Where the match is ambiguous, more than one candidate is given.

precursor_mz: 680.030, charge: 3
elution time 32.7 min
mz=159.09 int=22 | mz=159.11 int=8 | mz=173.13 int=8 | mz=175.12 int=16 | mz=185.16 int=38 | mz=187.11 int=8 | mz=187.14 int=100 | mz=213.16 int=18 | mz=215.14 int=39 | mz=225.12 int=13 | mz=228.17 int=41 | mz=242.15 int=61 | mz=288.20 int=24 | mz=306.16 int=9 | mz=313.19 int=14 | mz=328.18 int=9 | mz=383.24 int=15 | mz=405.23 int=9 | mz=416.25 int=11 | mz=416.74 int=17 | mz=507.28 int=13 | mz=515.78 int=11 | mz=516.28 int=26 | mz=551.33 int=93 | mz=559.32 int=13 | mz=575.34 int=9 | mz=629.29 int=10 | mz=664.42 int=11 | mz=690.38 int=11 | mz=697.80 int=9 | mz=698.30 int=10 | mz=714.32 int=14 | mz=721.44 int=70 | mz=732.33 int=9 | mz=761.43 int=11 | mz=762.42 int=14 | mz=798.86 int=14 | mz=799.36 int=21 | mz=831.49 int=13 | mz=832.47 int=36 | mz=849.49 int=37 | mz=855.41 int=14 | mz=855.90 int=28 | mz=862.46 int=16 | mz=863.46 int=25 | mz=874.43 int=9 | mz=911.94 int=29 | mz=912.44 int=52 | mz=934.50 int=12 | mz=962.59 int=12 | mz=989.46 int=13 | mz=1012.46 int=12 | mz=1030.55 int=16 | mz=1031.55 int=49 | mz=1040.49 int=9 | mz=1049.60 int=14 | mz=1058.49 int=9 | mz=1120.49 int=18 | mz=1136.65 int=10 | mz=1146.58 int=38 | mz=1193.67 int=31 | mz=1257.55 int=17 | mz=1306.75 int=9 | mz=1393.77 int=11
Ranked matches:
1. LQATC(+57.02)ASLGSSIQGLPAHVK | 0.99
Chemical formula: C87H148N26O28S; Monoisotopic mass: 2037.0677 Da; Share of listed intensity explained: 41%; Bonds covered: 13 of 19; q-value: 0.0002; From protein: Perilipin 3 (PLIN3, A0A9L0SRM1); Measured neutral mass: 2037.068 Da
Fragment ions: b2-NH3 (225.12); y2-H2O (228.17); b2 (242.15); internal PAH (306.16); b3 (313.19); y3 (383.24); y8-NH3^2 (416.74); y5 (551.33); y6 (664.42); b7-H2O (714.32); y7 (721.44); b7 (732.33); y8-NH3 (832.47); y8 (849.49); y17^2 (863.46); y9 (962.59); b10 (989.46); y10 (1049.60); b11-H2O (1058.49); y11 (1136.65); y12 (1193.67); y13 (1306.75); y14 (1393.77)
Apparently also in the isolation window: TILLTTHHMDEADVLGDR, charge 3, m/z 679.67; its peaks: y1 (175.12); b2 (215.14); y5 (559.32); y8 (874.43); y10 (1120.49); y11 (1257.55)

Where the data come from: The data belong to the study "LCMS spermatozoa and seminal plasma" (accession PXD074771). organism=Equus caballus. Sample conditions: material: spermatozoa (semen pellet). Digestion: trypsin. The mass spectrometer used was Q Exactive HF, with HCD as the fragmentation method.